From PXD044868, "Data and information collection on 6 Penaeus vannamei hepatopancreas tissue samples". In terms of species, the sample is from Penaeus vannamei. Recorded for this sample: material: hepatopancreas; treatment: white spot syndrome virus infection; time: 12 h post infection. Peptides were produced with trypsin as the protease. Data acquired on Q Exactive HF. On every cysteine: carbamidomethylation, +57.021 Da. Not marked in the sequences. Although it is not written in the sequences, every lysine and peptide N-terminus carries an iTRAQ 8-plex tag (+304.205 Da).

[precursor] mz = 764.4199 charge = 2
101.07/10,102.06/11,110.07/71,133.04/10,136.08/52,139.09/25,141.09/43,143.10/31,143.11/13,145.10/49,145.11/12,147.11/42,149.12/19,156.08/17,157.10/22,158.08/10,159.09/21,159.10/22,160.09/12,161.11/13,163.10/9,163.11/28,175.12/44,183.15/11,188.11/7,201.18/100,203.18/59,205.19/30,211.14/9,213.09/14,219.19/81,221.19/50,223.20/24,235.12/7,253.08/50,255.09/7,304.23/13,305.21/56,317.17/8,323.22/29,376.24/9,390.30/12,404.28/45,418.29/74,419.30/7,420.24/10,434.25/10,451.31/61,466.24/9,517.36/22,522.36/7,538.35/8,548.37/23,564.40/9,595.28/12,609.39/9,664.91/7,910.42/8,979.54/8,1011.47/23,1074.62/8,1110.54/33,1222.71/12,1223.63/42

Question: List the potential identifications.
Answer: LVTSVEEYQR
Match probability: 99%

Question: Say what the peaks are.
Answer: 175.12 = y1 +R, 466.24 = y3 +YQ, 595.28 = y4 +E, 910.42 = y7 +SVE, 1011.47 = y8 +T, 1110.54 = y9 +V, 418.29 = b1 +L, 517.36 = b2 +V, 390.30 = a1, 101.07 = Imm-Q, 102.06 = Imm-E, 136.08 = Imm-Y

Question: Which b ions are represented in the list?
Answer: b1 and b2.

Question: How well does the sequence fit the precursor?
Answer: m/z (calc) = 764.4196; error = +0.3 ppm.